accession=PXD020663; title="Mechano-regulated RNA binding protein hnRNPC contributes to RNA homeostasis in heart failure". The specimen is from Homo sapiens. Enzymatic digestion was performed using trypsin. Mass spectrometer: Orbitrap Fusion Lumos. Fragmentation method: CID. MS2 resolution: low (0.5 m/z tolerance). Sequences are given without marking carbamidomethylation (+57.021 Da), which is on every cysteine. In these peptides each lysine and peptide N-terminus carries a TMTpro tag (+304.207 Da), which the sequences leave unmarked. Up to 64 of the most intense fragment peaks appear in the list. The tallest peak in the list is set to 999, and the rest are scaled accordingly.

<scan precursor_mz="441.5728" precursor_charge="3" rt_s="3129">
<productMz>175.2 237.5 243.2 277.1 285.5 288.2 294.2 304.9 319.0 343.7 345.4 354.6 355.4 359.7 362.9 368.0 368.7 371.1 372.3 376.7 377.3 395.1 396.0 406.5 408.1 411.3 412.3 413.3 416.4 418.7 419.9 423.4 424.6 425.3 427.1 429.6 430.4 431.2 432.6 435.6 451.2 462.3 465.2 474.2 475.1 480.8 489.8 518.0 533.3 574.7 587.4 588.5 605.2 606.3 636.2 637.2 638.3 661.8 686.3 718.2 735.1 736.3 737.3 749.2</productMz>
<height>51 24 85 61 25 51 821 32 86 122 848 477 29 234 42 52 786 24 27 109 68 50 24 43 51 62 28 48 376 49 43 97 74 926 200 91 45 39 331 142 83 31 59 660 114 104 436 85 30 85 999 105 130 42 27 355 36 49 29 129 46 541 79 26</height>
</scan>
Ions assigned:
ion	m/z
y1	175.2
y2	288.2
y5++	294.2
y6++	343.7
y3	345.4
b4-H2O++	359.7
b4++	368.7
y7++	372.3
b5-H2O++	416.4
b5++	425.3
y8++	429.6
precursor-H2O+++	435.6
b1	465.2
y4	474.2
y4 isotope	475.1
b6-H2O++	480.8
b6++	489.8
b7++	518.0
b8++	574.7
y5	587.4
y5 isotope	588.5
b3	637.2
b3 isotope	638.3
y6	686.3
b4	736.3
b4 isotope	737.3
Plausible peptides:
  CN(+0.98)GVLEGIR, 98%
PTMs: deamidation on N2 | Theoretical neutral mass: 1321.6985 Da | Precursor error: -1.4 ppm | Explained intensity: 74% | Bond coverage: 8 of 8 | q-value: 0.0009 | Stretches of unproven order: none